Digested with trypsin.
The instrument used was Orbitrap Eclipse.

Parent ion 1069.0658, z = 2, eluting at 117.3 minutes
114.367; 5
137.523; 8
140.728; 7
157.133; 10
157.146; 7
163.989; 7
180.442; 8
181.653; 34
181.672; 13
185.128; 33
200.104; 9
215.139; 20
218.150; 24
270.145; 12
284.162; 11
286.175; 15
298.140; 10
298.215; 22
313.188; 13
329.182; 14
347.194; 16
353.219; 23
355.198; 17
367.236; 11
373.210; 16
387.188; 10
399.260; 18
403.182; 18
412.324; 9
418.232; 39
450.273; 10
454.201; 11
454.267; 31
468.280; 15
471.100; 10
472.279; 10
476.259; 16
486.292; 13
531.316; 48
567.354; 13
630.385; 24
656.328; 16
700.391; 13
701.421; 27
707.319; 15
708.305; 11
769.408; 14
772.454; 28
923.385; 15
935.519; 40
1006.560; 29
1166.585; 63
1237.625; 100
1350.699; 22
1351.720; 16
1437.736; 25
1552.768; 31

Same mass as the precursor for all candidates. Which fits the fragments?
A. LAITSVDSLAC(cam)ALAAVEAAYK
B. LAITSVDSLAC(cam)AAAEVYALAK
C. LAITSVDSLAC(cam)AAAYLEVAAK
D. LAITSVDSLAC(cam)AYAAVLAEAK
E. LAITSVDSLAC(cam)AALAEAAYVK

D, which is LAITSVDSLAC(cam)AYAAVLAEAK. b and y ions with a match: 12 for A, 13 for B, 14 for C, 19 for D and 12 for E.

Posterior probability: 99%
Ions assigned: {"1237.625": "y12", "1166.585": "y11", "531.316": "y5", "935.519": "y9", "418.232": "y4", "185.128": "b2", "1552.768": "y15", "1006.560": "y10", "772.454": "y8", "701.421": "y7", "1437.736": "y14", "630.385": "y6", "218.150": "y2", "1350.699": "y13", "298.215": "b3", "215.139": "internal-IT", "403.182": "internal-TSVD", "399.260": "b4", "373.210": "internal-AITS", "347.194": "y3", "468.280": "b5-H2O", "286.175": "internal-AIT", "769.408": "b8-H2O", "329.182": "y3-H2O", "567.354": "b6-H2O", "700.391": "b7", "486.292": "b5", "387.188": "internal-DSLA", "157.133": "a2"}